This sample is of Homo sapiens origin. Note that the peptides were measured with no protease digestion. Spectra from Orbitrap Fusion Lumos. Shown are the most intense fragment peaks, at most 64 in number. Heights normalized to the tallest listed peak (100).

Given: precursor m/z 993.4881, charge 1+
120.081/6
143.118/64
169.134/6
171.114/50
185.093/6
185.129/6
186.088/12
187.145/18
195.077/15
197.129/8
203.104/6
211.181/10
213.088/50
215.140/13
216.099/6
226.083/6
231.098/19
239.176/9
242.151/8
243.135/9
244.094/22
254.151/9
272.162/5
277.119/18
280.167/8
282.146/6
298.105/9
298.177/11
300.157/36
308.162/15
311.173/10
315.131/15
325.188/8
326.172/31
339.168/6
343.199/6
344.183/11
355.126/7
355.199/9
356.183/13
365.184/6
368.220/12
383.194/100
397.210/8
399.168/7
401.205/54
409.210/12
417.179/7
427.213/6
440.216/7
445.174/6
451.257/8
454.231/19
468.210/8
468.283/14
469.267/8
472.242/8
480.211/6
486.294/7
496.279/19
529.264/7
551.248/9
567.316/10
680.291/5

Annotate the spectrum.
y4 = 480.21 | b2 = 171.11 | b3 = 300.16 | b4 = 401.21 | y2-H2O = 277.12 | b4-H2O = 383.19 | b5-H2O = 496.28 | b6-H2O = 567.32 | a2 = 143.12 | a3 = 272.16 | int(ANE) = 315.13 | int(IET-H2O) = 326.17 | int(IET) = 344.18 | imm F = 120.08

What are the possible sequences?
1. GIETIANEF [99%]

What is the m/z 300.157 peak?
m/z 300.157 is assigned as b3, that is, the first 3 residues (GIE), charge 1+.

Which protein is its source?
Heat shock protein 105 kDa (HSPH1, Q92598), residues 22 to 30.